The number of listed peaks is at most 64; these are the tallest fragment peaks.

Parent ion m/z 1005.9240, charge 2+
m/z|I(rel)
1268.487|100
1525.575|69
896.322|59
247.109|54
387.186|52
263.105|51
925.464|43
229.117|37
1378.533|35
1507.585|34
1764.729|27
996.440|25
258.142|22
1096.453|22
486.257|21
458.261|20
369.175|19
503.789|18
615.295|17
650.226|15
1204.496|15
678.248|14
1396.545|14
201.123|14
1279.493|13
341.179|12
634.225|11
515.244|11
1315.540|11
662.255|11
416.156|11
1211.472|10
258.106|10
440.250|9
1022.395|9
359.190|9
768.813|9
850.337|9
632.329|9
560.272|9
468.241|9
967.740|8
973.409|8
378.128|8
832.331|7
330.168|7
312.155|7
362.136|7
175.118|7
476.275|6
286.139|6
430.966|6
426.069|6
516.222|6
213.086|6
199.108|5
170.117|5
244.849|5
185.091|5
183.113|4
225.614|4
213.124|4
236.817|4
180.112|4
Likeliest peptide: VETGVEQGDTVSM(ox)HYDPM
Estimated confidence: 0.75
Alternative assignments: VETGVEQGDTVSMH(ox)YDPM [0.20]
Too few site-determining ions to place the modification firmly.
Precursor neutral mass: 2009.833 Da
Explained peaks, taking the likeliest candidate: 185.091: int(DP-CO), 201.123: a2, 213.086: int(DP), 229.117: b2, 247.109: y2, 258.106: int(EQ), 258.142: int(TGV), 286.139: int(GVE), 312.155: b3-H2O, 330.168: b3, 359.190: a4, 362.136: y3, 369.175: b4-H2O, 387.186: b4, 416.156: int(HYD), 458.261: a5, 468.241: b5-H2O, 486.257: b5, 615.295: b6, 662.255: y5, 832.331: y15-H2O^2, 896.322: y7, 1096.453: y9, 1204.496: y11-CH4SO, 1211.472: y10, 1268.487: y11, 1378.533: y12-H2O, 1396.545: y12, 1507.585: y13-H2O, 1525.575: y13, 1764.729: b16

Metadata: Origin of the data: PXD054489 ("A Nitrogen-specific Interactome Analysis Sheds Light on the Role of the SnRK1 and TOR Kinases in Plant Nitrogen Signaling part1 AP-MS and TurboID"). This one is from Arabidopsis thaliana. Experimental condition: strain: PSB-D cell culture; material: cell suspension culture cells. Proteins were proteolysed with trypsin. The peptides were measured on Q Exactive.